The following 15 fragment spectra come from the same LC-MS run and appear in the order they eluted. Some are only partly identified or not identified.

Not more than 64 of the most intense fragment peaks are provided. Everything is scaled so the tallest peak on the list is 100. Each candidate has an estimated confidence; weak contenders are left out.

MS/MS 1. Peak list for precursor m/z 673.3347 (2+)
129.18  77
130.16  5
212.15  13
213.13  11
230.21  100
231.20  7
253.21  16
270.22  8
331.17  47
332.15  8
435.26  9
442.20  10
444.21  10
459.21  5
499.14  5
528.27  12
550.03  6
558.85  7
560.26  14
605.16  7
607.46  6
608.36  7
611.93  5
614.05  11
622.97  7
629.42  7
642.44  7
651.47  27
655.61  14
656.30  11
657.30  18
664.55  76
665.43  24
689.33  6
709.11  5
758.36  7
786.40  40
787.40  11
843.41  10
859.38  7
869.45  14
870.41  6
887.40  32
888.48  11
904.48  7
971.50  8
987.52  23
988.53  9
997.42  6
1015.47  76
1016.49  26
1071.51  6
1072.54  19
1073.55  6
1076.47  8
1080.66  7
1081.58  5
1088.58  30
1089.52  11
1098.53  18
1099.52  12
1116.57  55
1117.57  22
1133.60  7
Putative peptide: ESGGAGPSRSERR
Conf.: 0.25
Next best: MGWEPKGTQSPK (prob. 0.05)
The fragments do not clearly separate these candidates.
Measured neutral mass: 1344.655 Da
Peak labels for the first candidate: 664.55 -> prec-H2O²⁺, 1015.47 -> y9, 331.17 -> y2, 887.40 -> y7, 1016.49 -> y9 iso1, 1072.54 -> y10, 869.45 -> y7-H2O, 888.48 -> y7 iso1, 442.20 -> y3-H2O, 1073.55 -> y10 iso1, 459.21 -> b6

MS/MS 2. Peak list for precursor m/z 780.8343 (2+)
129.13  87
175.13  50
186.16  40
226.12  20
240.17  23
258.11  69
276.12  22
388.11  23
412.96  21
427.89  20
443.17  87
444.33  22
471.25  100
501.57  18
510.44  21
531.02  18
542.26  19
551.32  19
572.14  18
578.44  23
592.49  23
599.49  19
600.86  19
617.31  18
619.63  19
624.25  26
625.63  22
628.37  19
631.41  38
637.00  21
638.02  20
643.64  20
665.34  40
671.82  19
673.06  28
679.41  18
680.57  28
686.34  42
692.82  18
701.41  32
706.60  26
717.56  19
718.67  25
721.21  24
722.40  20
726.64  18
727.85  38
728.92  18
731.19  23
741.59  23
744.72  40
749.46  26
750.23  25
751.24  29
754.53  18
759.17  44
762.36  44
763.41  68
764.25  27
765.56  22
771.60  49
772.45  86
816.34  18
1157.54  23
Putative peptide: unknown
Measured neutral mass: 1559.654 Da

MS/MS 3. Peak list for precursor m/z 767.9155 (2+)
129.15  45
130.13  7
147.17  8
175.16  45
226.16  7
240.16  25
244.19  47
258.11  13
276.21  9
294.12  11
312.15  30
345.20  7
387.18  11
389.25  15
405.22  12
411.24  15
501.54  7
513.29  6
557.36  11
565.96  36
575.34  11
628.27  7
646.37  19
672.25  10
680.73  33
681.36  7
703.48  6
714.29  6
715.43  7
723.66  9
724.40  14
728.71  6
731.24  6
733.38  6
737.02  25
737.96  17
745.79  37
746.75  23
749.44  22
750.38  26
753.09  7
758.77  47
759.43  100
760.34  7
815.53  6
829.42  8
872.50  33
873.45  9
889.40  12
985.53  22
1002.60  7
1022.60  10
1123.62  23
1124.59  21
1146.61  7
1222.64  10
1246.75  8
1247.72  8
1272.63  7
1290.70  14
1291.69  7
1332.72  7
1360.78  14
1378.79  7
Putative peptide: SSTEKIGTGRETLR
Conf.: 0.99
Monoisotopic mass: 1533.8111 Da
Matched intensity: 38%
Backbone bonds with an ion: 8 of 13
Measured neutral mass: 1533.816 Da
Peak labels: 758.77 -> prec-H2O²⁺, 175.16 -> y1, 565.96 -> y10²⁺, 872.50 -> y8-NH3, 680.73 -> y12²⁺ or b13²⁺, 985.53 -> y9-NH3, 646.37 -> b6, 389.25 -> y3, 1360.78 -> y12 or b13, 724.40 -> y13²⁺, 258.11 -> b3-H2O, 889.40 -> y8, 405.22 -> b4, 387.18 -> b4-H2O, 276.21 -> b3, 873.45 -> y8-NH3 iso1, 147.17 -> a2, 715.43 -> y13-H2O²⁺, 1146.61 -> b11, 1332.72 -> a13, 1002.60 -> y9, 628.27 -> b6-H2O, 703.48 -> b7, 815.53 -> y7-NH3

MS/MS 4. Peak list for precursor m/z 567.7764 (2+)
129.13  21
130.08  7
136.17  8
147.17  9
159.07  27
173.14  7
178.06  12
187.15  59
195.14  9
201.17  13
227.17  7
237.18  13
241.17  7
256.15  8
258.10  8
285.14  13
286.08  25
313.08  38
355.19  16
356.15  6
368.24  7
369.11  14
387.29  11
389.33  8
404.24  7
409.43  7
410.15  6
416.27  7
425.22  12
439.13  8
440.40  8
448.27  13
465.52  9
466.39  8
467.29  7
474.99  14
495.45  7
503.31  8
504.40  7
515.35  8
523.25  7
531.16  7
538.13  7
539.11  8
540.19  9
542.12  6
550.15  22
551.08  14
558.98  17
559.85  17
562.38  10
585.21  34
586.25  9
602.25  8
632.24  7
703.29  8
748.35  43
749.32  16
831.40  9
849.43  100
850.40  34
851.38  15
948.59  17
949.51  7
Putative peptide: DAVTYTEHAK
Conf.: 0.90
Monoisotopic mass: 1133.5353 Da
Matched intensity: 59%
Backbone bonds with an ion: 6 of 9
Measured neutral mass: 1133.538 Da
Peak labels: 849.43 -> y7, 187.15 -> b2, 748.35 -> y6, 585.21 -> y5, 850.40 -> y7 iso1, 159.07 -> a2, 286.08 -> b3, 550.15 -> b5, 129.13 -> y1-H2O, 948.59 -> y8, 558.98 -> prec-H2O²⁺, 355.19 -> y3, 749.32 -> y6 iso1, 369.11 -> b4-H2O, 474.99 -> y8²⁺, 201.17 -> y2-NH3, 425.22 -> y7²⁺, 387.29 -> b4, 147.17 -> y1, 586.25 -> y5 iso1, 831.40 -> y7-H2O, 258.10 -> a3, 136.17 -> imm. Y, 949.51 -> y8 iso1

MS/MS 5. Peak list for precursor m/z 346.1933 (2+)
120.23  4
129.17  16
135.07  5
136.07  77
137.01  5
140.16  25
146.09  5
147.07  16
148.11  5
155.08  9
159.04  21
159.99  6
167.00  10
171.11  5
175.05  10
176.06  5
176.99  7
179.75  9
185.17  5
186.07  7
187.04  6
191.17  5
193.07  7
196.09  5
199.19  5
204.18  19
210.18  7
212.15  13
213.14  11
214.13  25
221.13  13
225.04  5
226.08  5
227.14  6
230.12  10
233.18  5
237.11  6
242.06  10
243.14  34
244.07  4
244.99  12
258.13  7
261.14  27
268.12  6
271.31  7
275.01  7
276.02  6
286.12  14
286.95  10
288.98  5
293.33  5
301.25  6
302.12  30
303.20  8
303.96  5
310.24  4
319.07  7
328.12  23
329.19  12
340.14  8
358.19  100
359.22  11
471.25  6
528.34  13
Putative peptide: YGIPGGK
Conf.: 0.95
Monoisotopic mass: 690.3701 Da
Matched intensity: 34%
Backbone bonds with an ion: 6 of 6
Measured neutral mass: 690.372 Da
Peak labels: 358.19 -> y4, 243.14 -> y3-H2O, 261.14 -> y3, 204.18 -> y2, 147.07 -> y1, 129.17 -> y1-H2O, 528.34 -> y6, 221.13 -> b2, 359.22 -> y4 iso1, 179.75 -> y4²⁺, 193.07 -> a2, 471.25 -> y5

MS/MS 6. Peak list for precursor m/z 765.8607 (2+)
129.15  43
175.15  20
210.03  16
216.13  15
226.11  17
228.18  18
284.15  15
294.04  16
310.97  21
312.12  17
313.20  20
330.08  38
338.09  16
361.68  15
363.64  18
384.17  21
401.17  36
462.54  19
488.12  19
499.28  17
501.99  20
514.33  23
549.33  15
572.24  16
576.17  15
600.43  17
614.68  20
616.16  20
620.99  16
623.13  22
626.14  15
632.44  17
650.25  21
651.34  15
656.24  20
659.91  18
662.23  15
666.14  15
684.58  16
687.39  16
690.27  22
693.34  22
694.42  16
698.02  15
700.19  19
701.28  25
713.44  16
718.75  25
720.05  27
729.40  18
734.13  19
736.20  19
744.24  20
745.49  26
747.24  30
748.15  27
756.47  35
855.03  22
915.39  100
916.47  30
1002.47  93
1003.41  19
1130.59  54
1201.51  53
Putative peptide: NSQAQSPQNNTRW
Conf.: 0.99
Monoisotopic mass: 1529.6971 Da
Matched intensity: 35%
Backbone bonds with an ion: 6 of 12
Measured neutral mass: 1529.707 Da
Peak labels: 915.39 -> y7, 1002.47 -> y8, 1130.59 -> y9, 1201.51 -> y10, 330.08 -> b3, 401.17 -> b4, 756.47 -> prec-H2O²⁺, 916.47 -> y7 iso1, 690.27 -> y5, 384.17 -> b4-NH3, 616.16 -> b6, 1003.41 -> y8 iso1, 576.17 -> y4

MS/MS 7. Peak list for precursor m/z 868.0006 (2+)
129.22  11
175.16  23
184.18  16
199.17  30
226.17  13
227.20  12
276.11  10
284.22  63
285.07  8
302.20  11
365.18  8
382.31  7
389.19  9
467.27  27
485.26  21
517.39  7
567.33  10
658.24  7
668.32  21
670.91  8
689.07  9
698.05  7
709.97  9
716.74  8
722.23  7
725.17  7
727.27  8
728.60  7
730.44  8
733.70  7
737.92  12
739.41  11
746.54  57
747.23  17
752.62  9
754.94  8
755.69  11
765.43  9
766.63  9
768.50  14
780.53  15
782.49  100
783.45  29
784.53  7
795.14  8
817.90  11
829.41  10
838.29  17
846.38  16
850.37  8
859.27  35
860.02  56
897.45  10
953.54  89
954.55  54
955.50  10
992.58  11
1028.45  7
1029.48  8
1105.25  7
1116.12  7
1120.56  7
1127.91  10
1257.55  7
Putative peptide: LIPQRVMDQHKLTR
Conf.: 0.99
Monoisotopic mass: 1733.9723 Da
Matched intensity: 40%
Backbone bonds with an ion: 8 of 13
Measured neutral mass: 1733.987 Da
Peak labels: 782.49 -> y6, 953.54 -> b8, 954.55 -> b8 iso1, 859.27 -> prec-H2O²⁺, 199.17 -> a2, 783.45 -> y6 iso1, 175.16 -> y1, 227.20 -> b2, 276.11 -> y2, 897.45 -> y7, 765.43 -> y6-NH3, 389.19 -> y3, 754.94 -> y12²⁺, 730.44 -> b12²⁺, 1028.45 -> y8, 517.39 -> y4

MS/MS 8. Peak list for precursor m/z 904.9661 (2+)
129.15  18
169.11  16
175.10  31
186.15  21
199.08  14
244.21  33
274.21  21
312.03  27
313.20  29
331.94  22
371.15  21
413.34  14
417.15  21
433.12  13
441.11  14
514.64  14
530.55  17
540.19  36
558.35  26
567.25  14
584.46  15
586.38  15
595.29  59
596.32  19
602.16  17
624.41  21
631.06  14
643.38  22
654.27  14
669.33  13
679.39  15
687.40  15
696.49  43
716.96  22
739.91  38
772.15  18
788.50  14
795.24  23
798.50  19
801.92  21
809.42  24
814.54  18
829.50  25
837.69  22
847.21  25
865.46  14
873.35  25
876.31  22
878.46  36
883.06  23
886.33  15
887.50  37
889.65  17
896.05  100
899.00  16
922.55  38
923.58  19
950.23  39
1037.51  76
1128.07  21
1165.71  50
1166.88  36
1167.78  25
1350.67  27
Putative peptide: SWGKGQKDLLTPC[+57.0215]YR
Conf.: 0.99
Monoisotopic mass: 1807.9039 Da
Matched intensity: 41%
Backbone bonds with an ion: 10 of 14
Measured neutral mass: 1807.918 Da
Peak labels: 896.05 -> prec-H2O²⁺, 1037.51 -> y8, 595.29 -> y4, 1165.71 -> y9, 696.49 -> y5, 922.55 -> y7, 739.91 -> y12²⁺, 887.50 -> b8, 1166.88 -> y9 iso1, 175.10 -> y1, 313.20 -> b3-H2O, 1350.67 -> y11, 809.42 -> y6, 274.21 -> b2, 596.32 -> y4 iso1, 923.58 -> y7 iso1, 679.39 -> y5-NH3

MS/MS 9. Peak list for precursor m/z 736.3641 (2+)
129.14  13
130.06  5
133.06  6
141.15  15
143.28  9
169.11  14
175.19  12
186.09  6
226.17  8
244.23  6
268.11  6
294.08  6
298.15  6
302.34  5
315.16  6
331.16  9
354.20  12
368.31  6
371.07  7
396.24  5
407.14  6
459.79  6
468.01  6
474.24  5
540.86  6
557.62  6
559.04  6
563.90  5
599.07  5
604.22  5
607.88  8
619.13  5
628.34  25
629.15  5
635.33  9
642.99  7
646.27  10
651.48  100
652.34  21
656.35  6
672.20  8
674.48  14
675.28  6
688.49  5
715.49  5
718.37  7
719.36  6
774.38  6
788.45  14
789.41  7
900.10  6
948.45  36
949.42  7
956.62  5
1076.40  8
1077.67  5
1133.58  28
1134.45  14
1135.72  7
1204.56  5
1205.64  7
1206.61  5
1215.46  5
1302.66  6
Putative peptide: GLPAGQC[+57.0215]C[+57.0215]PSLGVR
Conf.: 0.99
Monoisotopic mass: 1470.7072 Da
Matched intensity: 47%
Backbone bonds with an ion: 9 of 13
Measured neutral mass: 1470.714 Da
Peak labels: 651.48 -> y12²⁺, 948.45 -> y8, 1133.58 -> y10, 628.34 -> y6, 788.45 -> y7, 1134.45 -> y10 iso1, 175.19 -> y1, 143.28 -> a2, 331.16 -> y3, 1076.40 -> y9, 949.42 -> y8 iso1, 789.41 -> y7 iso1, 368.31 -> a5, 268.11 -> b3, 656.35 -> a7, 1204.56 -> y11, 396.24 -> b5, 629.15 -> y6 iso1

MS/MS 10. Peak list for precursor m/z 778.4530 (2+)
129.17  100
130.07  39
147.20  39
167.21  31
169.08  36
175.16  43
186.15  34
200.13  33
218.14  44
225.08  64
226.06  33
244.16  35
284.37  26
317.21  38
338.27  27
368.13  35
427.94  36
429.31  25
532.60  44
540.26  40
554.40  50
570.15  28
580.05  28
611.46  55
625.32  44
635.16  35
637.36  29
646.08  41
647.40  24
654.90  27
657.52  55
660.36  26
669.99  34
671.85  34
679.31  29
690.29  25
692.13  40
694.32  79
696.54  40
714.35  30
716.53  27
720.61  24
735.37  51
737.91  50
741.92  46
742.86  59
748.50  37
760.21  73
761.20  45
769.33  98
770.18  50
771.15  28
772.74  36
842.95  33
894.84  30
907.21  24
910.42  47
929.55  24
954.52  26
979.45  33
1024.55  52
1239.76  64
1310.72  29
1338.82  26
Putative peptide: NALRLQTLNTNVAK
Conf.: 0.90
Monoisotopic mass: 1554.8842 Da
Matched intensity: 28%
Backbone bonds with an ion: 7 of 13
Measured neutral mass: 1554.891 Da
Peak labels: 129.17 -> y1-H2O, 769.33 -> prec-H2O²⁺, 1239.76 -> b11, 1024.55 -> b9, 910.42 -> b8, 218.14 -> y2, 696.54 -> b6, 147.20 -> y1, 317.21 -> y3, 169.08 -> b2-NH3, 186.15 -> b2, 200.13 -> y2-H2O, 1310.72 -> a12, 679.31 -> b6-NH3, 1338.82 -> b12

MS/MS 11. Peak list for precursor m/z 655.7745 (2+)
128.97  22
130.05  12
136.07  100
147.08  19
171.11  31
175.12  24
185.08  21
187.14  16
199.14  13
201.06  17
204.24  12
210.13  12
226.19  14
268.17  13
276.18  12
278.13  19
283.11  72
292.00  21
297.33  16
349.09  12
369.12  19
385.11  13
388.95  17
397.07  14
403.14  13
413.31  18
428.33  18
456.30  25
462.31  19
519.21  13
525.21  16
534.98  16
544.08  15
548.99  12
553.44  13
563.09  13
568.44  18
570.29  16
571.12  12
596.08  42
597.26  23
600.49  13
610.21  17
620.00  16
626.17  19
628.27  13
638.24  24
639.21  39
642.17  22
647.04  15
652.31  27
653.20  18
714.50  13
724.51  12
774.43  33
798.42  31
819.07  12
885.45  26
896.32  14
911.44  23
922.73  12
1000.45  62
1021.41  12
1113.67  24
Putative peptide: YFDSGDYNMAK
Conf.: 0.95
Monoisotopic mass: 1309.5285 Da
Matched intensity: 19%
Backbone bonds with an ion: 6 of 10
Measured neutral mass: 1309.534 Da
Peak labels: 283.11 -> a2, 1000.45 -> y9, 798.42 -> y7, 885.45 -> y8, 147.08 -> y1, 570.29 -> b5, 647.04 -> prec-H2O²⁺, 349.09 -> y3

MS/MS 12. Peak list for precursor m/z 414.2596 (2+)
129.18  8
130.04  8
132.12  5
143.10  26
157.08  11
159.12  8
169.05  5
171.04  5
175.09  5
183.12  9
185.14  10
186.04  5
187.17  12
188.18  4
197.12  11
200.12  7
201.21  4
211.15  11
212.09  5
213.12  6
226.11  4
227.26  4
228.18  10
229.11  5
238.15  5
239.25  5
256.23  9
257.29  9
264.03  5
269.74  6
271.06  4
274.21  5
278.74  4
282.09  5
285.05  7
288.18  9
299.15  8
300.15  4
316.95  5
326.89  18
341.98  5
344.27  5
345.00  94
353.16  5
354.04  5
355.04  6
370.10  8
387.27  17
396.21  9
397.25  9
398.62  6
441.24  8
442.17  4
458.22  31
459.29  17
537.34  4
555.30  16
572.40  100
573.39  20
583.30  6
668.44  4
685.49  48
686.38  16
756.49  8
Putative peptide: AALGGGLIR
Conf.: 0.85
Monoisotopic mass: 826.5025 Da
Matched intensity: 44%
Backbone bonds with an ion: 6 of 8
Measured neutral mass: 826.505 Da
Peak labels: 572.40 -> y6, 685.49 -> y7, 458.22 -> y4, 143.10 -> b2, 573.39 -> y6 iso1, 555.30 -> y6-NH3, 686.38 -> y7 iso1, 157.08 -> y1-H2O, 228.18 -> a3, 288.18 -> y2, 256.23 -> b3, 756.49 -> y8, 370.10 -> b5, 238.15 -> b3-H2O, 175.09 -> y1, 668.44 -> y7-NH3

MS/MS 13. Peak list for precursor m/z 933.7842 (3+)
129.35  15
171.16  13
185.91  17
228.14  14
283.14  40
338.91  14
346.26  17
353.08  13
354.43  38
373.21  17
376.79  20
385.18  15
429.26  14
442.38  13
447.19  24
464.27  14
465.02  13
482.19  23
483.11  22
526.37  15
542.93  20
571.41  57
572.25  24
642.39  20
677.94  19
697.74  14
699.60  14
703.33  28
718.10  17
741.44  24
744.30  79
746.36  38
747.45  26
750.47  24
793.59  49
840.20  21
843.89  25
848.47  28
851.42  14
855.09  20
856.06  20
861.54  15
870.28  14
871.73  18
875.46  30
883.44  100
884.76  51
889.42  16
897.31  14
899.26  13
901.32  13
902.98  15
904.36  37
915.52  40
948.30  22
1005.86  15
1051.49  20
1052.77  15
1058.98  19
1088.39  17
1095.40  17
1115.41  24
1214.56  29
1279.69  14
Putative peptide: YSRDSHHPASSFNVYFYGIPQGAKA
Conf.: 0.90
Monoisotopic mass: 2798.3201 Da
Matched intensity: 38%
Backbone bonds with an ion: 9 of 24
Measured neutral mass: 2798.331 Da
Peak labels: 883.44 -> b7, 744.30 -> b13²⁺, 571.41 -> y6, 793.59 -> b14²⁺, 746.36 -> b6, 904.36 -> y9 or b24³⁺, 1214.56 -> y11, 572.25 -> y6 iso1, 1115.41 -> b19²⁺, 741.44 -> y8, 948.30 -> b16²⁺, 1051.49 -> y10 or b9, 677.94 -> b12-H2O²⁺, 346.26 -> y4, 526.37 -> b9²⁺ or y10²⁺, 861.54 -> b23³⁺, 442.38 -> b7²⁺

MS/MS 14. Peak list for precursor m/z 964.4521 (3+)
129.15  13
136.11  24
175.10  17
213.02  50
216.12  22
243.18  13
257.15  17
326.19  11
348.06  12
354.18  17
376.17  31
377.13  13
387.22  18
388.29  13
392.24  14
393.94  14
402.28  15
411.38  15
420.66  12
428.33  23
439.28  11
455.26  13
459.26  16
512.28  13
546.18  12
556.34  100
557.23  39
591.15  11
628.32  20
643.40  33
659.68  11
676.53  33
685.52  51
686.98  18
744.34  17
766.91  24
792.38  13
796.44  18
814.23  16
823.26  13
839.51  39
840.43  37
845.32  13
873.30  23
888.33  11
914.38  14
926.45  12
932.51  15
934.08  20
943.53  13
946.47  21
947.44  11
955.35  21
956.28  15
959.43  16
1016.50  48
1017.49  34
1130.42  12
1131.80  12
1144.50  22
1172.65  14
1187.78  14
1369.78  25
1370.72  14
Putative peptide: TNPDYLGSLGEPDYPGAQGNTTSPGPSAK
Conf.: 0.99
Monoisotopic mass: 2890.3257 Da
Matched intensity: 48%
Backbone bonds with an ion: 14 of 28
Measured neutral mass: 2890.334 Da
Peak labels: 556.34 -> y6, 685.52 -> y15²⁺, 1016.50 -> y11, 557.23 -> y6 iso1, 1017.49 -> y11 iso1, 643.40 -> y7, 676.53 -> y15-H2O²⁺, 1369.78 -> y15, 766.91 -> y16²⁺, 136.11 -> imm. Y, 873.30 -> y18²⁺, 428.33 -> b4, 216.12 -> b2, 1144.50 -> y12, 744.34 -> y8 or b7-NH3, 959.43 -> y10, 459.26 -> y5, 402.28 -> y4, 1370.72 -> y15 iso1, 129.15 -> y1-H2O, 943.53 -> b9-H2O, 845.32 -> y9, 591.15 -> b5

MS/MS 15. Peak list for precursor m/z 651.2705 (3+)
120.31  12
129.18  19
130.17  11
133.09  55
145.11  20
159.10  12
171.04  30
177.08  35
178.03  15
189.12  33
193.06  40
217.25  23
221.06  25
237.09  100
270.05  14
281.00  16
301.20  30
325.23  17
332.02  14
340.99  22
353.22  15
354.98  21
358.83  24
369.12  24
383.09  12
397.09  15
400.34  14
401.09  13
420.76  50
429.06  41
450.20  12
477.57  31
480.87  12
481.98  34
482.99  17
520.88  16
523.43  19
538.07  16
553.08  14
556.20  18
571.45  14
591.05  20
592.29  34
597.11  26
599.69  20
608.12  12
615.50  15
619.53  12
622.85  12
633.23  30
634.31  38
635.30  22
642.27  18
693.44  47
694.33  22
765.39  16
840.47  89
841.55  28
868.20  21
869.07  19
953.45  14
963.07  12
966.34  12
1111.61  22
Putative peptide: no reliable match
Measured neutral mass: 1950.790 Da

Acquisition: The origin of the sample is Sus scrofa domesticus. The study asks which proteins in seminal plasma extracellular vesicles relate to sperm motility in boars. Eight Duroc boars were split into high and low sperm motility groups (four each), and vesicle proteomes were compared by label-free LC-MS/MS alongside whole-transcriptome sequencing. The sample: strain: Duroc; material: seminal plasma extracellular vesicles; method: nano-LC C18, Orbitrap Fusion Lumos, positive mode, data-dependent acquisition. Digestion of the proteins employed trypsin. Fragmentation = HCD. Fragment tolerance: 0.5 m/z.